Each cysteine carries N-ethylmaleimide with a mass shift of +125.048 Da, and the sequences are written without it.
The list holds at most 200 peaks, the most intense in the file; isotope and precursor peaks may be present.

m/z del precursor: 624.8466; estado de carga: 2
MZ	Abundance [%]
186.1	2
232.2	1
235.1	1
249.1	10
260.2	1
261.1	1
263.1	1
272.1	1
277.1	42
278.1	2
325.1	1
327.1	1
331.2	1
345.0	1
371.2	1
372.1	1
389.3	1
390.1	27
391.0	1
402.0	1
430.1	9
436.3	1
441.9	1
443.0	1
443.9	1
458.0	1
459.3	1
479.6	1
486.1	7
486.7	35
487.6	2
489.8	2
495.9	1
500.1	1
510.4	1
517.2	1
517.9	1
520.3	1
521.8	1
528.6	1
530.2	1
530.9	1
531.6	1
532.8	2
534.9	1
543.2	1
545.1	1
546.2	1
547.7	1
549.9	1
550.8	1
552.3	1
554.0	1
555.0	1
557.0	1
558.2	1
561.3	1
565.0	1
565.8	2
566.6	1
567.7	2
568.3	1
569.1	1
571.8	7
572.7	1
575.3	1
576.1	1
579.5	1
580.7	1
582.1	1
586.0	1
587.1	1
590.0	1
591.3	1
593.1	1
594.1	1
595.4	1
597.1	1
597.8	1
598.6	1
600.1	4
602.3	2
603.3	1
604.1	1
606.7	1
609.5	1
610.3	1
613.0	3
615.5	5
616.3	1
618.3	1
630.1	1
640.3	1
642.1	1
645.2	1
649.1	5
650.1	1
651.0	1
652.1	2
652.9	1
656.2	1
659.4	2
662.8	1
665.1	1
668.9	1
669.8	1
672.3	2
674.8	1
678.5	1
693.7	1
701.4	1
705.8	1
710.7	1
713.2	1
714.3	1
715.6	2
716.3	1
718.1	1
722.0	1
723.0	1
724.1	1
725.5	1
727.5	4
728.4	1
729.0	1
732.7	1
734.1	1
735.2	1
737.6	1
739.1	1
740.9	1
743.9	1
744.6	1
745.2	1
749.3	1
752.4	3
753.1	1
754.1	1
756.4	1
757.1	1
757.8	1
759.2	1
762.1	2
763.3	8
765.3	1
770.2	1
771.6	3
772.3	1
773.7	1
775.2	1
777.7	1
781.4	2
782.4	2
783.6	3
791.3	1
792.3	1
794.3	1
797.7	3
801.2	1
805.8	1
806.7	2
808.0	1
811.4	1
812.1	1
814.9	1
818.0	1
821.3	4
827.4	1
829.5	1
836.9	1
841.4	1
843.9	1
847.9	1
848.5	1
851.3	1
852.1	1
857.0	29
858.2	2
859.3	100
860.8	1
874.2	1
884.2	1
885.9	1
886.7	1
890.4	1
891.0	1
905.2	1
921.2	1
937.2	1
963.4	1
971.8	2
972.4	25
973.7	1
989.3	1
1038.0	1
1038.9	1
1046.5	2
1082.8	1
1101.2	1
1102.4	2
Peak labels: 486.1 is y4, 649.1 is y5, 859.3 is y7, 430.1 is y7++, 972.4 is y8, 486.7 is y8++, 277.1 is b2, 390.1 is b3, 600.1 is b5, 763.3 is b6, 249.1 is a2, 391.0 is b3 13C, 650.1 is y5 13C
Peptide candidates:
1) FELPIYPELK (confident, 99%)
Chemical formula: C62H93N11O16
Monoisotopic mass: 1247.6802 Da
Error: -1.2 ppm
Cleavages seen: 4 of 9
Precursor neutral mass: 1247.679 Da
Stretches of unproven order: F1-E2, P4-I5, P7-K10

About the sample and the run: Digestion enzyme: trypsin. Instrument and fragmentation method: Orbitrap Fusion Lumos, CID. MS2 resolution: low (0.5 m/z tolerance).